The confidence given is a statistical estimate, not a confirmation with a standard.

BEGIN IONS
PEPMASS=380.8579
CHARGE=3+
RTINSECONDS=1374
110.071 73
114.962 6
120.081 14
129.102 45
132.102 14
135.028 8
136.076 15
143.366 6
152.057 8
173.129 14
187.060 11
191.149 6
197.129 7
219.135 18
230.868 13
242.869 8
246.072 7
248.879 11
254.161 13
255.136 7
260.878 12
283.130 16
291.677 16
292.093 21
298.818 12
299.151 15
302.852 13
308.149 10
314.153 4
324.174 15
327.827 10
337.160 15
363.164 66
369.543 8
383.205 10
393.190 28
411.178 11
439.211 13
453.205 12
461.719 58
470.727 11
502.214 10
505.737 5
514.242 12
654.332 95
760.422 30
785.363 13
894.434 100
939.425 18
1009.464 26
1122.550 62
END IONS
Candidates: {"RPERDMHSL": 0.99}
Mods: none
Chemical formula: C46H77N17O15S
Share of listed intensity explained: 33%
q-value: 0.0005
Organism: Homo sapiens
Neutral mass: 1139.552 Da
Residues whose order the peaks leave open: R1-P2, R4-D5
What each peak is: {"y1": 132.10, "y2": 219.14, "b2": 254.16, "b3": 383.21, "b5": 654.33, "b6^2": 393.19, "b7^2": 461.72, "b8": 1009.46, "b7-NH3^2": 453.21, "imm H": 110.07}

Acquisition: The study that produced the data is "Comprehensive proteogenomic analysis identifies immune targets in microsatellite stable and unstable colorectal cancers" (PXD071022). The sample was obtained from Homo sapiens. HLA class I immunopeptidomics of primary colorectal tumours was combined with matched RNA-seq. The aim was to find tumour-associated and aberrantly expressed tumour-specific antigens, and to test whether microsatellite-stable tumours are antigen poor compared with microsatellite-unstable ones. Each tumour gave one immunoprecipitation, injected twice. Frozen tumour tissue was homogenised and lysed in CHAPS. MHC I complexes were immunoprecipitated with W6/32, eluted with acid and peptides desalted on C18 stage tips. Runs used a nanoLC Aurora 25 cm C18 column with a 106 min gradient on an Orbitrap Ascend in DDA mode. Conditions of this sample: material: primary tumor tissue (colon); clinical group: mucinous adenocarcinoma; extract: HLA class I peptides (W6/32 immunoprecipitation). The spectra come from peptides that were not subjected to protease digestion. Run on Orbitrap Ascend.